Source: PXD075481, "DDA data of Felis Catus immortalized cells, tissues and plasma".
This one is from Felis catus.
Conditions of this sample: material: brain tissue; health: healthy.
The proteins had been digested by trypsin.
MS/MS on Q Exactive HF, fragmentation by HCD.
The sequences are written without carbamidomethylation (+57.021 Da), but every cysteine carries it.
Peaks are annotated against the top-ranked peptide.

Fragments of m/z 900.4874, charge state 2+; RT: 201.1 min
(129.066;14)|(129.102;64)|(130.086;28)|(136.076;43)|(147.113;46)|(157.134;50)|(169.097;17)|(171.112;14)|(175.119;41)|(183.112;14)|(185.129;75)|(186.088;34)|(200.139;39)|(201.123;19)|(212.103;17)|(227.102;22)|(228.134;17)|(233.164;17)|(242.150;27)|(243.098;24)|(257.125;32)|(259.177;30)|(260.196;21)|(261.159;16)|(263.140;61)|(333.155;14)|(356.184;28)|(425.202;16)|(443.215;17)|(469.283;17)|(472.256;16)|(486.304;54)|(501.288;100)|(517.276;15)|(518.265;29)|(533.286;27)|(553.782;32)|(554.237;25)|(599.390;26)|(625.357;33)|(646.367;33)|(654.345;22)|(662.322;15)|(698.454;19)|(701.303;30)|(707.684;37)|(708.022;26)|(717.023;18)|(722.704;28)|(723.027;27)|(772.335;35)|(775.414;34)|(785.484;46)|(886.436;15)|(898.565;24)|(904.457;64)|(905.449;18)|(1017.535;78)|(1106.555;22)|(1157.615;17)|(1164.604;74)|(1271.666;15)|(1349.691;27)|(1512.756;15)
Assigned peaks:
* 129.10 = y1-H2O
* 130.09 = y1-NH3
* 147.11 = y1
* 242.15 = b2
* 260.20 = y2
* 469.28 = b4
* 518.27 = b9++
* 553.78 = b10++
* 1106.56 = b10
Top candidate: IQARPNPEEALSSFLK
Confidence: 90%
Also possible: none
Mods: none; Calculated mass: 1798.9577 Da; Precursor error: +1.4 ppm; Intensity explained: 15%; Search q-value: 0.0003; Taxon: Felis catus; Observed mass: 1798.960 Da; Order not fixed by the main ion series: I1-Q2, A3-R4, P5-E9, L11-F14